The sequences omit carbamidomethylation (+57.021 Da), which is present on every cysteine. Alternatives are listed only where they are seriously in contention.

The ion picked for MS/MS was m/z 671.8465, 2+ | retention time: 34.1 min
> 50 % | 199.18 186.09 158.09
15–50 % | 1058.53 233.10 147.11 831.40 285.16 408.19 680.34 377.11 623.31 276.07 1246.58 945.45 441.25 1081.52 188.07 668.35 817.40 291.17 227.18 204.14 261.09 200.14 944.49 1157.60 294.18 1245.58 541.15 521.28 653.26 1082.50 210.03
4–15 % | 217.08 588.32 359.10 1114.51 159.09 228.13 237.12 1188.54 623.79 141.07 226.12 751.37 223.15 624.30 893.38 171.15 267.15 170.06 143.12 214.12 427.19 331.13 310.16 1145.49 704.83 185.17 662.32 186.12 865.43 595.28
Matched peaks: 147.11 y1 +K, 408.19 y3 +CT, 521.28 y4 +L, 668.35 y5 +F, 831.40 y6 +Y, 944.49 y7 +L, 1058.53 y8 +N, 1157.60 y9 +V, 186.09 b2 +NA, 285.16 b3 +V, 267.15 b3-H2O, 158.09 a2
Leading candidate: NAVNLYFLCTK [99%]
Mods: only the fixed ones | Elemental formula: C61H95N15O17S | Calculated mass: 1341.6751 Da | Precursor error: +2.5 ppm | Backbone bonds with an ion: 8 of 10 | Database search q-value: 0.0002
Apparently also in the isolation window: IICDTYGGWGAHGGGAFSGK, 3+, precursor 670.98. Ions: 204.14 y2, 227.18 b2, 291.17 y3, 680.34 y8, 817.40 y9, 945.45 y11, 1245.58 y14

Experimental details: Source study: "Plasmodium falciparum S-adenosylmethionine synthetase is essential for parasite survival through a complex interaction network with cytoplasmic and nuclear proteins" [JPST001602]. Enzymatic digestion was performed using trypsin. Fragmentation by HCD.